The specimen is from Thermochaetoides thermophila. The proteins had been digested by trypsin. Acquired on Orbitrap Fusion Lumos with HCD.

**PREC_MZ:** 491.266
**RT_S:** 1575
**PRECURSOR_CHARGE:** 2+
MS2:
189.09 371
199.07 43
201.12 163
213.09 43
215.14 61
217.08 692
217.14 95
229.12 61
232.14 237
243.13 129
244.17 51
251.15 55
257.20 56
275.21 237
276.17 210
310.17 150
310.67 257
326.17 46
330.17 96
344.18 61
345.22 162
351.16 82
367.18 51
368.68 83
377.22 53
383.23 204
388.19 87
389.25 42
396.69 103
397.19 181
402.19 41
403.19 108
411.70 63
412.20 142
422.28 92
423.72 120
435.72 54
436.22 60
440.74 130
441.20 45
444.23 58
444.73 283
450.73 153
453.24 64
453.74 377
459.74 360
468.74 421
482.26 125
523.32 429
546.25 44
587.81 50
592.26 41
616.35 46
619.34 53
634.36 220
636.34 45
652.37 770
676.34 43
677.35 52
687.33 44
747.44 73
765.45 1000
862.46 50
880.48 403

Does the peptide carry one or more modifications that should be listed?
The answer is no.

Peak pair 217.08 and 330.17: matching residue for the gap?
The difference is 113.09, which corresponds to leucine or isoleucine (L/I), residue mass 113.08.

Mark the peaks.
765.45 (y6) | 652.37 (y5) | 217.08 (b2) | 523.32 (y4) | 880.48 (y7) | 189.09 (a2) | 275.21 (y2) | 634.36 (y5-H2O) | 276.17 (internal-FK) | 383.23 (y6++) | 201.12 (internal-DI-CO) | 440.74 (y7++) | 243.13 (internal-IE) | 482.26 (p-H2O++) | 330.17 (b3) | 422.28 (y3) | 747.44 (y6-H2O) | 344.18 (internal-IET) | 215.14 (internal-IE-CO) | 229.12 (internal-DI) | 257.20 (y2-H2O) | 377.22 (internal-TFK) | 862.46 (y7-H2O) | 326.17 (internal-IET-H2O) | 441.20 (b4-H2O) | 199.07 (b2-H2O)

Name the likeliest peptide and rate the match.
#1 TDIETFKK (prob. 0.99)